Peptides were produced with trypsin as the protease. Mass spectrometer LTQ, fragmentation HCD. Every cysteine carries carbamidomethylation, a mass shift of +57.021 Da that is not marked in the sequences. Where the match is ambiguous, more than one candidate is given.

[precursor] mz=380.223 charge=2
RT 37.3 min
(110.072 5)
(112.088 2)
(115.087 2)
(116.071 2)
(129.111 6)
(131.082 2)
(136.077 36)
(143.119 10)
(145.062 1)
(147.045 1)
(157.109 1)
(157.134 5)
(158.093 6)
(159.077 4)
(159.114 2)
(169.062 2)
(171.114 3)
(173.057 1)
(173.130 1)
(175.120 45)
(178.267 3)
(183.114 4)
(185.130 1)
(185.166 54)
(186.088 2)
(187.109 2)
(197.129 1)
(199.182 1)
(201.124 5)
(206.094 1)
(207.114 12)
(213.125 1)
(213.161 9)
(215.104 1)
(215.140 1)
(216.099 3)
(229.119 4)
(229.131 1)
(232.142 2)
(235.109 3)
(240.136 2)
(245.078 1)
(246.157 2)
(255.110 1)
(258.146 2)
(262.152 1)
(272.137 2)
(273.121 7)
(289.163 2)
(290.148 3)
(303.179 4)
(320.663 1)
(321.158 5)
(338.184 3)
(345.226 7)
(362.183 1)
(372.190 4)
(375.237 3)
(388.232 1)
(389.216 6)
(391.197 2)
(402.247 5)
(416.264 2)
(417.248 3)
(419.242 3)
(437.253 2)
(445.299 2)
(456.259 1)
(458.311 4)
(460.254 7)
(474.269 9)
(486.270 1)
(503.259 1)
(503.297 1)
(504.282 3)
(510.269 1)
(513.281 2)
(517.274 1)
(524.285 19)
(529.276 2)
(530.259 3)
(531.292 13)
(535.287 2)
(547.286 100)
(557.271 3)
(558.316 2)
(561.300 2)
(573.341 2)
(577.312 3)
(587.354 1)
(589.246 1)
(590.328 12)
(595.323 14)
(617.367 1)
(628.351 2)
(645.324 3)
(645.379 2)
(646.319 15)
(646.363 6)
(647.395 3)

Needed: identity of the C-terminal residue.
Arginine, R.

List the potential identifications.
1) LVSAVDR, very strong, 99%

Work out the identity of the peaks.
* 175.120 = y1
* 290.148 = y2
* 389.216 = y3
* 460.254 = y4
* 547.286 = y5
* 213.161 = b2
* 157.109 = y1-H2O
* 158.093 = y1-NH3
* 272.137 = y2-H2O
* 273.121 = y2-NH3
* 372.190 = y3-NH3
* 529.276 = y5-H2O
* 530.259 = y5-NH3
* 185.166 = a2
* 131.082 = internal SA-CO
* 143.119 = internal AV-CO
* 159.077 = internal SA
* 159.114 = internal VS-CO
* 171.114 = internal AV
* 187.109 = internal VS
* 215.104 = internal VD
* 240.136 = internal VSA-H2O
* 258.146 = internal VSA
* 112.088 = immonium R-NH3

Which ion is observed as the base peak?
The m/z 547.286 peak is y5, meaning the last 5 residues (SAVDR), charge 1+.